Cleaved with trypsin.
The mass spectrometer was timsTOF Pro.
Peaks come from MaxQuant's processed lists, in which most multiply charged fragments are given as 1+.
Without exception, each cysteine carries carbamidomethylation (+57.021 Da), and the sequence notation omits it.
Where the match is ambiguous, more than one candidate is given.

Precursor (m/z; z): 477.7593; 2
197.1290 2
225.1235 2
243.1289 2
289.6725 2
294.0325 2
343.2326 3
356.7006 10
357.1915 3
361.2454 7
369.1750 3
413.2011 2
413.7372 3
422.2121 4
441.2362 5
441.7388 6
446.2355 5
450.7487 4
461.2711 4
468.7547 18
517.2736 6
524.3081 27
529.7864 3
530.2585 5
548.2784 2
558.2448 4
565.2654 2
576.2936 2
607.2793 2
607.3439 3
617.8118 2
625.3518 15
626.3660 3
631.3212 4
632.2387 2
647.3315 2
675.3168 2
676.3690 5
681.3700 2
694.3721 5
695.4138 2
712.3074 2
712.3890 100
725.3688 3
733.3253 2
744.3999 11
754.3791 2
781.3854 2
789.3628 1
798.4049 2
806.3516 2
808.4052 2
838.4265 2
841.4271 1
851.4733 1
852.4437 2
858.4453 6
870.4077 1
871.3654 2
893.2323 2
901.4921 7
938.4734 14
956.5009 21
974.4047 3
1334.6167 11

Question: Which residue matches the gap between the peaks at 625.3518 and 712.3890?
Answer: Between the peaks lies a gap of 87.0372, matching serine (S), for which the residue mass is 87.0320.

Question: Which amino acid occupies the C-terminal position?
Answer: The residue is lysine (K).

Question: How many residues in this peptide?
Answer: The peptide is 7 residues long.

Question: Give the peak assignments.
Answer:
ion	m/z
y2	361.2454
y3	524.3081
y4	625.3518
y5	712.3890
y5^2	356.7006
b6	808.4052
y2-H2O	343.2326
y4-H2O	607.3439
y5-H2O	694.3721
b2-H2O	225.1235
b4-H2O	413.2011
prec-H2O^2	468.7547

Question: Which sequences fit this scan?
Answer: EISTYK[hydroxyisobutyryl]K, 0.85 / EISTYKK[hydroxyisobutyryl], 0.05

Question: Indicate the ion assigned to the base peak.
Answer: Peak m/z 712.3890 -> y5: the last 5 residues (STYKK), charge 1+.

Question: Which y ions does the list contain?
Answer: y2, y3, y4 and y5.

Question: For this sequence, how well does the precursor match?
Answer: The theoretical m/z is 477.7608, which gives an error of -3.1 ppm.

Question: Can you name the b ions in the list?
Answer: b6.